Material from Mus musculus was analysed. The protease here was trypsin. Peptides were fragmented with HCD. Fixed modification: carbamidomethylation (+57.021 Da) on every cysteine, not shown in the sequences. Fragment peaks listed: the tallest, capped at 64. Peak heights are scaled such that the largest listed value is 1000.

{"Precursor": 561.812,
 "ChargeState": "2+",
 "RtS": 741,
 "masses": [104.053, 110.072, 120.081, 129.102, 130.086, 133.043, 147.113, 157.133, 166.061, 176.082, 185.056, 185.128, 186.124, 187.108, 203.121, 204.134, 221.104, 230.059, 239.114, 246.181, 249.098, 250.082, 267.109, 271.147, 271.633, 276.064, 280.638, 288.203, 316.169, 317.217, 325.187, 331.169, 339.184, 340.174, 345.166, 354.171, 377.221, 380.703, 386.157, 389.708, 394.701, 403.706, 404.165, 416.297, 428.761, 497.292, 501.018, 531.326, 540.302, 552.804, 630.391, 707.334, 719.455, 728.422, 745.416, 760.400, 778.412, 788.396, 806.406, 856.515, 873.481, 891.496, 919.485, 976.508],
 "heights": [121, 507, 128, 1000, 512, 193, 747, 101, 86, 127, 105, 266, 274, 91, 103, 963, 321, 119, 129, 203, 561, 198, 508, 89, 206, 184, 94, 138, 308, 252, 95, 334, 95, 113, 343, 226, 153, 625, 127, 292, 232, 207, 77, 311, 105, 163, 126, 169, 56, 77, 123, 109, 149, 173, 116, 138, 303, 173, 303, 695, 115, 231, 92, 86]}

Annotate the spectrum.
y1 147.113 | y2 204.134 | y3 317.217 | y6 719.455 | y7 856.515 | y7^2 428.761 | y8^2 497.292 | b2 267.109 | b3 404.165 | b4^2 280.638 | b5 707.334 | b5^2 354.171 | b6 806.406 | b6^2 403.706 | b7 919.485 | b8 976.508 | y1-H2O 129.102 | y1-NH3 130.086 | y2-H2O 186.124 | y2-NH3 187.108 | b2-H2O 249.098 | b3-H2O 386.157 | b4-H2O^2 271.633 | b5-H2O^2 345.166 | b6-H2O 788.396 | b6-H2O^2 394.701 | a2 239.114 | a6 778.412 | a7 891.496 | p-H2O^2 552.804 | int. HRFV 540.302 | immonium H 110.072 | immonium F 120.081

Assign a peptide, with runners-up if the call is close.
#1 EHHRFVIGK (prob. 0.99)

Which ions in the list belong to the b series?
b2, b3, b4, b5, b6, b7 and b8.

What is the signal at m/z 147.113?
Peak m/z 147.113 -> y1: the last residue (K), charge 1+.

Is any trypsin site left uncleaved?
Missed sites: 1, after R4.